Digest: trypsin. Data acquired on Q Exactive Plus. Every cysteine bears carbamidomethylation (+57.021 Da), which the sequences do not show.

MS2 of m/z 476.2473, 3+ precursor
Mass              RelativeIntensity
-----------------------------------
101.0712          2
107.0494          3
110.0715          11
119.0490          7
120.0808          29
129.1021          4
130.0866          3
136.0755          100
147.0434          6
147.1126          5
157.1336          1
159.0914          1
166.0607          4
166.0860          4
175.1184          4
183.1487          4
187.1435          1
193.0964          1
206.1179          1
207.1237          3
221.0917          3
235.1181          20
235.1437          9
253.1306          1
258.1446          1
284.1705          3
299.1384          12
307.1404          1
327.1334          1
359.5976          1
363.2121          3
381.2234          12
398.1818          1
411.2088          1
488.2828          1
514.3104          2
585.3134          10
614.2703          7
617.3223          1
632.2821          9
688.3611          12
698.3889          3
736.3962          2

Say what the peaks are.
y1 +K (147.11), y2 +H (284.17), y3 +P (381.22), y5 +GF (585.31), b2 +PH (235.12), b3 +Y (398.18), b5 +FS (632.28), y1-H2O (129.10), y1-NH3 (130.09), y3-H2O (363.21), b5-H2O (614.27), a2 (207.12), imm(H) (110.07), imm(F) (120.08), imm(Y) (136.08)

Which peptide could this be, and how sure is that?
PHYFSPIGFPHK (99%)

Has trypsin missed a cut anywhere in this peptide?
No missed cleavages.

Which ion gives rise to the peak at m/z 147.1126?
m/z 147.1126 is identified as y1, representing the last residue (K), charge 1+.

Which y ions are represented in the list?
y1, y2, y3 and y5.

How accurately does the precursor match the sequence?
Referenced to the computed m/z of 476.2471, the error is +0.5 ppm.